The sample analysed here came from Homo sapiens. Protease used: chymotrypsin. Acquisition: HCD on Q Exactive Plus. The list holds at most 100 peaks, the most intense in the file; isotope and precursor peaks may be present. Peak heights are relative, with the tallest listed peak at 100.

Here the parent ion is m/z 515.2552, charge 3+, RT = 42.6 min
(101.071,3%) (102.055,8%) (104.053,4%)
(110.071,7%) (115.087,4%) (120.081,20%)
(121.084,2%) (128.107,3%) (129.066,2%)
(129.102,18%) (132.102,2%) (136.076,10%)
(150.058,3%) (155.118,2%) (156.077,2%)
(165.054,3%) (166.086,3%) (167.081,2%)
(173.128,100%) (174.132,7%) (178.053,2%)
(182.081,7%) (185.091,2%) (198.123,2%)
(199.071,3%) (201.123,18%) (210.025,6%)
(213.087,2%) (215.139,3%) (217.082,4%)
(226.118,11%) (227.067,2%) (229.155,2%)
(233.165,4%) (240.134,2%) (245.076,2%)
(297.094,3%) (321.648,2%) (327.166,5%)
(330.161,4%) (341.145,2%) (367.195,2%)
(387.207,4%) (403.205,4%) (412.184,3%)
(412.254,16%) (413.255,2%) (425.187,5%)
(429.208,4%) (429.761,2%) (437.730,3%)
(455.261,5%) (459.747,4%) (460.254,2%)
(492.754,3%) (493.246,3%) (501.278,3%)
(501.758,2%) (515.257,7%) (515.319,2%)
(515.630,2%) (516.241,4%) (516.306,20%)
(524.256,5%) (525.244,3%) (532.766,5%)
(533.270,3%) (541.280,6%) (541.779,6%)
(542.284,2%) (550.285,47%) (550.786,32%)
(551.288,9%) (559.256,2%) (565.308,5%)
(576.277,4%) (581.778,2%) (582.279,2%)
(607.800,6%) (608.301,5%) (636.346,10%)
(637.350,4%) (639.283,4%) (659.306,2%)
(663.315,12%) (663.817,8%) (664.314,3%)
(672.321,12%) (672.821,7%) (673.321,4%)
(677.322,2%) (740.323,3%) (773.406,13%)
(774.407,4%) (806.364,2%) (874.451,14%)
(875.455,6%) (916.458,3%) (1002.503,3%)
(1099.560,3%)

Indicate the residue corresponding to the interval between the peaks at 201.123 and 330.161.
The distance between the peaks is 129.038, which fits the residue mass of glutamate (E), 129.043.

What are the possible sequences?
1. SLEDPQTHANRIY - 99%

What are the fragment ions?
101.071,Q immonium
102.055,E immonium
110.071,H immonium
136.076,Y immonium
173.128,a2
174.132,a2+i
182.081,y1
185.091,int DP-CO
198.123,int PQ-CO
201.123,b2
213.087,int DP
217.082,int ED-CO
226.118,int PQ
227.067,int ED-H2O
245.076,int ED
327.166,int PQT
330.161,b3
341.145,int DPQ
387.207,y6²⁺
437.730,y7²⁺
492.754,y8-H2O²⁺
493.246,y8-NH3²⁺
501.758,y8²⁺
515.257,p³⁺
541.280,y9-H2O²⁺
541.779,y9-H2O²⁺+i
542.284,y9-H2O²⁺+2i
550.285,y9²⁺
550.786,y9²⁺+i
551.288,y9²⁺+2i
565.308,y4
607.800,y10²⁺
608.301,y10²⁺+i
636.346,y5
637.350,y5+i
663.315,y11-H2O²⁺
663.817,y11-H2O²⁺+i
664.314,y11-H2O²⁺+2i
672.321,y11²⁺
672.821,y11²⁺+i
673.321,y11²⁺+2i
773.406,y6
774.407,y6+i
874.451,y7
875.455,y7+i
1002.503,y8
1099.560,y9

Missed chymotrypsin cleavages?
1, located after L2.

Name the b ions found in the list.
b2 and b3.

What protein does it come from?
Heat shock protein HSP 90-alpha (HSP90AA1, P07900), residues 677 to 689.

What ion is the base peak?
m/z 173.128 is labelled a2, which refers to the first 2 residues (SL), charge 1+, minus CO.